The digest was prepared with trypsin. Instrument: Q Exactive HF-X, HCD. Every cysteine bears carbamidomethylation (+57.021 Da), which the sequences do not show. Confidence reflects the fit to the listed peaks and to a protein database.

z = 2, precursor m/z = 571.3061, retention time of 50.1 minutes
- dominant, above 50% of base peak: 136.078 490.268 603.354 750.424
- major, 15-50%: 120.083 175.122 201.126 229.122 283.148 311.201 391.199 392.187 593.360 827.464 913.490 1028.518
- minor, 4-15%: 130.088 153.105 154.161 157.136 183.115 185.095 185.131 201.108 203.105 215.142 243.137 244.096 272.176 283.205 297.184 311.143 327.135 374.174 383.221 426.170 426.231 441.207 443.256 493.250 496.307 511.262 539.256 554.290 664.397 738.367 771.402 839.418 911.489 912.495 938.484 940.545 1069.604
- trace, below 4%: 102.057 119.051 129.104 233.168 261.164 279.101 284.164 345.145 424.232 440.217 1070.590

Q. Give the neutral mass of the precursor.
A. 1140.598 Da = 2 × (m/z − 1.00728).

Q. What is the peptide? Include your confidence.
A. IDYFIVSER (0.99)

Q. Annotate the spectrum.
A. 175.122 = y1 | 391.199 = y3 | 490.268 = y4 | 603.354 = y5 | 750.424 = y6 | 913.490 = y7 | 1028.518 = y8 | 229.122 = b2 | 392.187 = b3 | 539.256 = b4 | 374.174 = b3-H2O | 201.126 = a2 | 511.262 = a4 | 233.168 = internal-FI-CO | 261.164 = internal-FI | 279.101 = internal-DY | 283.148 = internal-YF-CO | 311.143 = internal-YF | 426.170 = internal-DYF | 102.057 = Imm-E | 120.083 = Imm-F | 136.078 = Imm-Y

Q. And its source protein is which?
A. Exodeoxyribonuclease III (RAK27_11395, A0AAW9K0J6, Carnobacterium maltaromaticum), residues 215 to 223.

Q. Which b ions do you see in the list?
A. b2, b3 and b4.

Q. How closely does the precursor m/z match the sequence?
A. Referenced to the computed m/z of 571.2980, the error is +14.1 ppm.

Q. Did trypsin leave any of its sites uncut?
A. Zero missed sites.